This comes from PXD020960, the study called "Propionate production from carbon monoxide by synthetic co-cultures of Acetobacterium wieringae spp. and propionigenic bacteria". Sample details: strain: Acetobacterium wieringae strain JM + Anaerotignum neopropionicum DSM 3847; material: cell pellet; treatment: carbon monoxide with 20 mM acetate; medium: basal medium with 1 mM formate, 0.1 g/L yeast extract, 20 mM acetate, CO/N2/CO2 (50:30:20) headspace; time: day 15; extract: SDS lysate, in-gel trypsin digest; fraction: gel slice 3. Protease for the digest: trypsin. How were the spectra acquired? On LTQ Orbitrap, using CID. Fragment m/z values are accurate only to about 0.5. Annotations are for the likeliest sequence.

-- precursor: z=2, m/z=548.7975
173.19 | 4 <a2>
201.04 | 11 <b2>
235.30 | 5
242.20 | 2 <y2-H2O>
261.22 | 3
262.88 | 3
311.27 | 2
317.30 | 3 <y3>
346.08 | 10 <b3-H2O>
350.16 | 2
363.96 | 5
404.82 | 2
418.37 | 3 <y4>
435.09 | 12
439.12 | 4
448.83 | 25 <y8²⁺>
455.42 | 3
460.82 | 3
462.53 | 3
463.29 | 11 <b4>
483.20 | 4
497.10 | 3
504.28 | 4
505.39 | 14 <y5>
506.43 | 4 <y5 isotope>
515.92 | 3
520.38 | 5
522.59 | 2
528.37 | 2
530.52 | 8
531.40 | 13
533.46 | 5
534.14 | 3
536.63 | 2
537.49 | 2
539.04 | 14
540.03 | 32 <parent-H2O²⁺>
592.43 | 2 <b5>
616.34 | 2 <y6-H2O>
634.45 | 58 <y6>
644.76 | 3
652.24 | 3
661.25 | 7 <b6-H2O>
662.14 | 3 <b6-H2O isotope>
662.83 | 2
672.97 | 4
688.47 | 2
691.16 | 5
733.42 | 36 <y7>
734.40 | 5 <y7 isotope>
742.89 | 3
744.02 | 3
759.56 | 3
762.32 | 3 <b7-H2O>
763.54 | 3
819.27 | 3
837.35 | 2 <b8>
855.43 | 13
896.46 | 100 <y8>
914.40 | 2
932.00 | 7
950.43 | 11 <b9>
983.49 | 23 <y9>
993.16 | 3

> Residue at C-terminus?
Lysine (K)

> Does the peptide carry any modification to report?
No, there is none to report.

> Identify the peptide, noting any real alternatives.
ISYVESTGIK
Confidence in the match: secure

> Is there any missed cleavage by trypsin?
Missed cleavages: none.